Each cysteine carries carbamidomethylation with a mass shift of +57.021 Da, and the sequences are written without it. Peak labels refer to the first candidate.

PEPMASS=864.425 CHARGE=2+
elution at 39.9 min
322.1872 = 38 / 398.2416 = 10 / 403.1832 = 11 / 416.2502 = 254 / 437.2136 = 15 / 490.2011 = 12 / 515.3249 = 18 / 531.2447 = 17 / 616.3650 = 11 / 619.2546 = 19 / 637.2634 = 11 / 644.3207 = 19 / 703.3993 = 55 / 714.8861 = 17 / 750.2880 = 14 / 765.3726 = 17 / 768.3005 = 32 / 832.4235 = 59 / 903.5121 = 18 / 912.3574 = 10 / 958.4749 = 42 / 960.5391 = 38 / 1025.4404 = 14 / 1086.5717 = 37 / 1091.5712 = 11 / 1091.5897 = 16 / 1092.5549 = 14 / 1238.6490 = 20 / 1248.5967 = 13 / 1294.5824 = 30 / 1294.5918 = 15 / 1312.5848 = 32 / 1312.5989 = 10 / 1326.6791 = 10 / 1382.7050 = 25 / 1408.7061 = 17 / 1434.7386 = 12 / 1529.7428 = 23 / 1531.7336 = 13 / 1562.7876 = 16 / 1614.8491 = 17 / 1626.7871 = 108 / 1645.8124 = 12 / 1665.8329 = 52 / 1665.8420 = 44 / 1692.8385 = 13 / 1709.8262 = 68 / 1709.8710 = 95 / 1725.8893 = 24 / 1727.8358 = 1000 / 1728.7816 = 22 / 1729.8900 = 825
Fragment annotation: 416.2502 is y4, 515.3249 is y5 +V, 616.3650 is y6 +T, 703.3993 is y7 +S, 903.5121 is y9 +SL, 960.5391 is y10 +G, 1091.5712 is y11 +M, 1238.6490 is y12 +F, 1382.7050 is y14 +GS, 1529.7428 is y15 +M(ox), 765.3726 is y15++, 1626.7871 is y16 +P, 490.2011 is b5, 637.2634 is b6 +F, 768.3005 is b7 +M, 912.3574 is b9 +GS, 1025.4404 is b10 +L, 1312.5848 is b13 +STV, 398.2416 is y4-H2O, 1562.7876 is y16-CH4SO, 619.2546 is b6-H2O, 750.2880 is b7-H2O, 1248.5967 is b13-CH4SO, 1294.5824 is b13-H2O, 832.4235 is precursor-CH4SO++, 1727.8358 is precursor
Leading candidate: TPM(ox)GSFMGSLSTVPATK, 0.99
Mods: oxidation on M3
Theoretical neutral mass: 1726.8270 Da
Precursor neutral mass: 1726.835 Da

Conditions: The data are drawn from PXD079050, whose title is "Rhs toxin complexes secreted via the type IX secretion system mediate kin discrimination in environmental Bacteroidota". organism=Chryseobacterium nematophagum. Sample conditions: material: culture supernatant (secreted proteins); time: overnight culture; extract: TCA precipitation. Digestion enzyme: trypsin. The instrument was timsTOF HT.